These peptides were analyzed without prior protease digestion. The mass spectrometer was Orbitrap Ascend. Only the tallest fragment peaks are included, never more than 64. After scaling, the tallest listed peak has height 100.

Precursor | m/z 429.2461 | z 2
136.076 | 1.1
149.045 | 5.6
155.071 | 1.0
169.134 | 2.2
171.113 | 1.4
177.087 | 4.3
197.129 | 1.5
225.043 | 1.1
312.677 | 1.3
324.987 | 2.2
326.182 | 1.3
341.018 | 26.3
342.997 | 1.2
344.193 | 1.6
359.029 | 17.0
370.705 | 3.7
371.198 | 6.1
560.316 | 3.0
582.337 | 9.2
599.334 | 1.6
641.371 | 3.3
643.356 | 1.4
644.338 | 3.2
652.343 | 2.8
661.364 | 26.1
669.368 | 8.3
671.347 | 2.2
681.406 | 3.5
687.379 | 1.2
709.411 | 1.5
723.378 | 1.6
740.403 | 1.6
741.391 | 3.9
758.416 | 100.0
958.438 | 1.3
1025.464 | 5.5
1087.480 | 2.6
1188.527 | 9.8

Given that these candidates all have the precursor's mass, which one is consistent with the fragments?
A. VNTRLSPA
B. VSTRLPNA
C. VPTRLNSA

Answer: C
Matched b and y ions: 1 for A, 1 for B and 6 for C.

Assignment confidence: 98%
Fragment annotation:
177.087  y2
560.316  y5
661.364  y6
758.416  y7
197.129  b2
681.406  b6
643.356  y6-H2O
644.338  y6-NH3
740.403  y7-H2O
741.391  y7-NH3
370.705  y7-H2O++
371.198  y7-NH3++
169.134  a2
582.337  internal PTRLN
669.368  internal PTRLNS